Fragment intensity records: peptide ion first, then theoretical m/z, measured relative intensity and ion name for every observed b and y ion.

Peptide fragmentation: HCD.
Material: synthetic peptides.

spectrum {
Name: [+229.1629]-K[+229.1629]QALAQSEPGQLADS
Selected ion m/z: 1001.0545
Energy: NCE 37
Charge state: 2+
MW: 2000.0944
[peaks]
106.050 (rel. 30) y1
221.077 (rel. 210) y2
292.114 (rel. 30) y3
405.198 (rel. 50) y4
533.257 (rel. 10) y5
587.428 (rel. 630) b1
593.371 (rel. 610) b7(2+)
657.893 (rel. 1000) b8(2+)
687.331 (rel. 300) y7
706.419 (rel. 130) b9(2+)
715.487 (rel. 420) b2
734.930 (rel. 240) b10(2+)
786.524 (rel. 530) b3
798.959 (rel. 170) b11(2+)
855.501 (rel. 20) b12(2+)
899.608 (rel. 510) b4
948.533 (rel. 10) b14(2+)
970.645 (rel. 410) b5
1098.703 (rel. 400) b6
1185.736 (rel. 230) b7
1314.778 (rel. 350) b8
1468.852 (rel. 20) b10
}

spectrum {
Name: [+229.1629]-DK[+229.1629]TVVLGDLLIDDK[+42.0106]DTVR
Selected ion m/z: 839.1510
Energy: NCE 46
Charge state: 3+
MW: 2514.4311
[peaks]
175.119 (rel. 550) y1
274.187 (rel. 140) y2
345.197 (rel. 230) b1
351.731 (rel. 140) b2(2+)
375.235 (rel. 630) y3
402.255 (rel. 620) b3(2+)
451.789 (rel. 810) b4(2+)
490.262 (rel. 70) y4
501.323 (rel. 450) b5(2+)
557.865 (rel. 120) b6(2+)
586.376 (rel. 100) b7(2+)
643.890 (rel. 1000) b8(2+)
660.367 (rel. 500) y5
700.432 (rel. 100) b9(2+)
702.455 (rel. 70) b2
775.394 (rel. 310) y6
803.503 (rel. 130) b3
890.421 (rel. 180) y7
902.571 (rel. 100) b4
1001.640 (rel. 60) b5
1003.505 (rel. 130) y8
1116.589 (rel. 60) y9
1229.674 (rel. 70) y10
1286.772 (rel. 90) b8
1401.722 (rel. 50) y12
}

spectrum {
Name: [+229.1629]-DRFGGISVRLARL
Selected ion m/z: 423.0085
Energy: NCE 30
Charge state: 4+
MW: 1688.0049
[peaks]
251.153 (rel. 451) b2(2+)
345.197 (rel. 333) b1
359.240 (rel. 333) y3
406.570 (rel. 471) b9(3+)
407.767 (rel. 353) y7(2+)
438.250 (rel. 412) b6(2+)
448.946 (rel. 569) y12(3+)
464.309 (rel. 177) y8(2+)
472.324 (rel. 451) y4
481.766 (rel. 961) b7(2+)
492.819 (rel. 314) y9(2+)
521.330 (rel. 1000) y10(2+)
531.301 (rel. 294) b8(2+)
594.864 (rel. 490) y11(2+)
}

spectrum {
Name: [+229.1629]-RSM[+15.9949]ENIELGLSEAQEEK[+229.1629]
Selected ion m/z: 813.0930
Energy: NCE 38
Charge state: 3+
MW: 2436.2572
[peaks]
375.194 (rel. 57) b4(2+)
376.276 (rel. 909) y1
381.713 (rel. 23) y4(2+)
386.271 (rel. 68) b1
432.216 (rel. 227) b5(2+)
488.758 (rel. 125) b6(2+)
505.318 (rel. 943) y2
553.279 (rel. 955) b7(2+)
609.821 (rel. 295) b8(2+)
610.322 (rel. 182) y9(2+)
634.361 (rel. 1000) y3
638.332 (rel. 852) b9(2+)
694.874 (rel. 261) b10(2+)
738.390 (rel. 170) b11(2+)
749.381 (rel. 23) b4
762.419 (rel. 739) y4
802.911 (rel. 148) b12(2+)
833.457 (rel. 705) y5
838.430 (rel. 68) b13(2+)
863.424 (rel. 68) b5
902.459 (rel. 34) b14(2+)
962.499 (rel. 239) y6
976.508 (rel. 45) b6
1049.531 (rel. 420) y7
1105.551 (rel. 114) b7
1162.615 (rel. 68) y8
1218.635 (rel. 34) b8
1219.637 (rel. 170) y9
1275.656 (rel. 80) b9
1332.721 (rel. 57) y10
}